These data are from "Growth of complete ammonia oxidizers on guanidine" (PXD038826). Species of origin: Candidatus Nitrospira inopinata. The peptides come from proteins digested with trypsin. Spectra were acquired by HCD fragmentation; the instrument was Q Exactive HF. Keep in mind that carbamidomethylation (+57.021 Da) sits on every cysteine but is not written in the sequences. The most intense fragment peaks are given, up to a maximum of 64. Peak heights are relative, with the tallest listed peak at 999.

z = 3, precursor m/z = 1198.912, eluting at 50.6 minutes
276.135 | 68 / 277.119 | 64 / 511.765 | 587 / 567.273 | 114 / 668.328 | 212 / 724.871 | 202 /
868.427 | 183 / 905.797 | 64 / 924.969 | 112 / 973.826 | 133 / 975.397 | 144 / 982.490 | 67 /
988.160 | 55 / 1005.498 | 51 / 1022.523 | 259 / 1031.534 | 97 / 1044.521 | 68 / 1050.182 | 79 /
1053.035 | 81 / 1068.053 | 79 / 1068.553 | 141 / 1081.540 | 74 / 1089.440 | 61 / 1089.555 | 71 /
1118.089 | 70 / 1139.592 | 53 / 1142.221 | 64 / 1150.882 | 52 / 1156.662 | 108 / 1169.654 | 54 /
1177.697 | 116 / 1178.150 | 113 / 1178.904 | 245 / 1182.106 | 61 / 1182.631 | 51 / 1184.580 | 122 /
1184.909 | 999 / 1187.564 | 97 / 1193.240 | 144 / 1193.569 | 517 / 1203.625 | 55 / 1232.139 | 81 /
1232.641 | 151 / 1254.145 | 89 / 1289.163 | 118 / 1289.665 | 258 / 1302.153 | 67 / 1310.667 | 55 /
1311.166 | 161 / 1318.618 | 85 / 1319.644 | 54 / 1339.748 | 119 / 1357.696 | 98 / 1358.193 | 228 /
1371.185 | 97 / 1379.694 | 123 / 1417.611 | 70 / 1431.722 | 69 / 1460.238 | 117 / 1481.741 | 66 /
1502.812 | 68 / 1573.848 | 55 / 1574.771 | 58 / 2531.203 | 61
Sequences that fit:
* GAFENDGFHNTQVSAK(carb)IGTELPTDGRLEFNMR (prob. 30%)
Assignments: 276.135 b(3)+ | 511.765 y(8)++ | 567.273 y(4)+ | 668.328 y(11)++ | 724.871 y(12)++ | 868.427 y(15)++ | 924.969 y(16)++ | 975.397 b(9)+ | 1005.498 y(8)-NH3+ | 1022.523 y(8)+ | 1089.440 b(10)+ | 1089.555 y(19)++ | 1193.240 parent-NH3+++ | 1193.569 parent-NH3+++ M+1 | 1302.153 y(23)-NH3++ | 1310.667 y(23)++ | 1311.166 y(23)++ M+1 | 1318.618 y(11)-NH3+ | 1417.611 b(13)+